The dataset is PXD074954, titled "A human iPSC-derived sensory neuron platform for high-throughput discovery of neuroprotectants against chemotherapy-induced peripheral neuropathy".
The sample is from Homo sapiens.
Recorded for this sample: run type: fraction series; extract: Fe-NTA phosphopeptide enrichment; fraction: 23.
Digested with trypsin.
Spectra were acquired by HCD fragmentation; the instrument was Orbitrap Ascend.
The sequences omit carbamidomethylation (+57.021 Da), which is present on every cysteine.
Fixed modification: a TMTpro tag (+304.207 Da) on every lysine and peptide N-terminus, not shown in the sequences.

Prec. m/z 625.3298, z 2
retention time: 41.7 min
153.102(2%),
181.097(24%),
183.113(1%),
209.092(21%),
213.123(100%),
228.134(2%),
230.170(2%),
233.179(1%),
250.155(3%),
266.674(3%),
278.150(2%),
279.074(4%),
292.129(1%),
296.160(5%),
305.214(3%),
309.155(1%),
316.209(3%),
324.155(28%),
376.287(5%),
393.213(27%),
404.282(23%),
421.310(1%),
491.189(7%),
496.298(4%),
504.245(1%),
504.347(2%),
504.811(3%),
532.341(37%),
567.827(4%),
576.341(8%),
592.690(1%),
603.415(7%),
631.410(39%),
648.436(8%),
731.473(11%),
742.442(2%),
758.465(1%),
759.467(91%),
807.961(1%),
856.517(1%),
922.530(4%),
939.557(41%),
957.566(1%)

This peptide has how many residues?
Peptide length = 8 residues.

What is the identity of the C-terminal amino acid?
Residue: proline (P).

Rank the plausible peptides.
#1 VQVQPT[+79.9663]PP: high, 99%

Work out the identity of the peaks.
y2 213.123, y4 491.189, b1 404.282, b2 532.341, b3 631.410, b4 759.467, b5 856.517, y3-H3PO4 296.160, y4-H3PO4 393.213, b4-NH3 742.442, b6-H3PO4 939.557, a1 376.287, a2 504.347, a3 603.415, a4 731.473, prec-H3PO4²⁺ 576.341, int(QV) 228.134, int(PT[+79.9663]) 279.074, tag ion 305.214

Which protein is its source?
Small integral membrane protein 5 (SMIM5, Q71RC9), residues 70 to 77.

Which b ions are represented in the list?
b1, b2, b3, b4 and b5.

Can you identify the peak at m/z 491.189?
m/z 491.189 represents y4, namely the last 4 residues (PTPP), charge 1+.